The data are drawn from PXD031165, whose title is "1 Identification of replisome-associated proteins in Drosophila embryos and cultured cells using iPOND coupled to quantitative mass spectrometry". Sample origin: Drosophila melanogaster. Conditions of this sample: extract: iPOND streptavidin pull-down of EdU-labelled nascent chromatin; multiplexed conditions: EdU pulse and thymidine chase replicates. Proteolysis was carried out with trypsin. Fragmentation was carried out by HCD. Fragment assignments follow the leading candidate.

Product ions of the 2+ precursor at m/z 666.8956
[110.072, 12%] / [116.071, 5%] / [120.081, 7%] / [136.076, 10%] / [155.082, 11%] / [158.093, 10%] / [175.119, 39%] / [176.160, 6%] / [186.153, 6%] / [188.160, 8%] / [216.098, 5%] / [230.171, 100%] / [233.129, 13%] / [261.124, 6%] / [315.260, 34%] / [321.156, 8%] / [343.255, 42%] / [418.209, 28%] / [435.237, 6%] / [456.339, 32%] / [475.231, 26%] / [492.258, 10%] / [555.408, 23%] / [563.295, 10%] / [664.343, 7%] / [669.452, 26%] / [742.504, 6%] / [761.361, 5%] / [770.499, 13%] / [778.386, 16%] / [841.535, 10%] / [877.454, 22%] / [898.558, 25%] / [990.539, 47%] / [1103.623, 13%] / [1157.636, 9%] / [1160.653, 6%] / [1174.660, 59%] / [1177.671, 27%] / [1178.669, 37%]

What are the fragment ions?
230.171 cleaved tag, 990.539 y9, 343.255 b1, 175.119 y1, 315.260 a1, 456.339 b2, 418.209 y3-17, 669.452 b4, 475.231 y4-17, 898.558 b7, 555.408 b3, 877.454 y8, 778.386 y7, 233.129 internal PY-28, 770.499 b5, 155.082 internal GP, 563.295 y5, 136.076 Y immonium, 841.535 b6, 158.093 y1-17, 492.258 y4, 321.156 y2-17, 664.343 y6, 742.504 a5, 261.124 internal PY, 435.237 y3, 761.361 y7-17, 216.098 internal NT

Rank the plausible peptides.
{"(+229.16)-ILVNTAGPYR": 0.99}

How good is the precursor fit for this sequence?
The calculated m/z is 666.8955, so the error is +0.2 ppm.

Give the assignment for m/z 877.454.
Ion: y8. m/z: 877.454. Corresponds to the last 8 residues (VNTAGPYR), charge 1+.